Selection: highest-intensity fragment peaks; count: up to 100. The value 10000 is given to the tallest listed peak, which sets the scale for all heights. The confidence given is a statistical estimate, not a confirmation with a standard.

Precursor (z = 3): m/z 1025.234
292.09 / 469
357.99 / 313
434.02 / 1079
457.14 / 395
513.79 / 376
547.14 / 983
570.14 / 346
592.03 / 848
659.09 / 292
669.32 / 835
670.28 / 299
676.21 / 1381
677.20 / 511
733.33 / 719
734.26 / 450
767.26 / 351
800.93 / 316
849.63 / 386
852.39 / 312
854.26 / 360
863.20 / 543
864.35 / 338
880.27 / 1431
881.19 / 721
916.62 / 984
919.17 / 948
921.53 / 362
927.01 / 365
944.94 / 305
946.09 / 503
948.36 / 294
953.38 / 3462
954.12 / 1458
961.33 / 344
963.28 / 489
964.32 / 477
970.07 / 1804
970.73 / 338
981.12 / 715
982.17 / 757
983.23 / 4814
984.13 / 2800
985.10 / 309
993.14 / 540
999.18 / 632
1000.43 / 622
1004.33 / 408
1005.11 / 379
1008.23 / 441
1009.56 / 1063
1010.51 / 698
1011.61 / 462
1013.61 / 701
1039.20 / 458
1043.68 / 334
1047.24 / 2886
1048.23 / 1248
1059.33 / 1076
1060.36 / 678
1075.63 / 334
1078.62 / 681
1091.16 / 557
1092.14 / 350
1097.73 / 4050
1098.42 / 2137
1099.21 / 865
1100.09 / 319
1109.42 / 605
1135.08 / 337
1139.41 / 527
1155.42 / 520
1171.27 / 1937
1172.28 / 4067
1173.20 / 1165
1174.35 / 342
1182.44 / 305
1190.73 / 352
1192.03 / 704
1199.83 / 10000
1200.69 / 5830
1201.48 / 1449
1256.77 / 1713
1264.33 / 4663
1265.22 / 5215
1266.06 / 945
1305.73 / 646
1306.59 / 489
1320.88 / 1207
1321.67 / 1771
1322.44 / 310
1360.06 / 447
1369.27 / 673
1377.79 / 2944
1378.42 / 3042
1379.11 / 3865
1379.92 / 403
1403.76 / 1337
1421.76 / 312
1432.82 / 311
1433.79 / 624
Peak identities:
592.03  y11++
983.23  y19++
1047.24  y20++
1097.73  y21++
1171.27  y22++
1199.83  y23++
1264.33  y24++
1377.79  y26++
919.17  y26+++
434.02  b3
547.14  b4
676.21  b5
733.33  b6
880.27  b7
1109.42  b9
1305.73  b11
1265.22  b23++
292.09  a2
1320.88  y25++ or y13-H2O
1321.67  b24++ or y13-NH3
677.20  b5 iso1
881.19  b7 iso1
1306.59  b11 iso1
Peptide call: [+57.0215]-YVNLEGFTQPVAVFLGVPFAKPPLGSLR
Chance of being right: 75%
Lower-ranked matches: none
Precursor neutral mass: 3072.680 Da

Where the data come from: Sample conditions: material: liver. The proteins were cleaved with trypsin. Fragmentation used: CID. Fragments were measured at unit resolution, so match them within 0.5 m/z.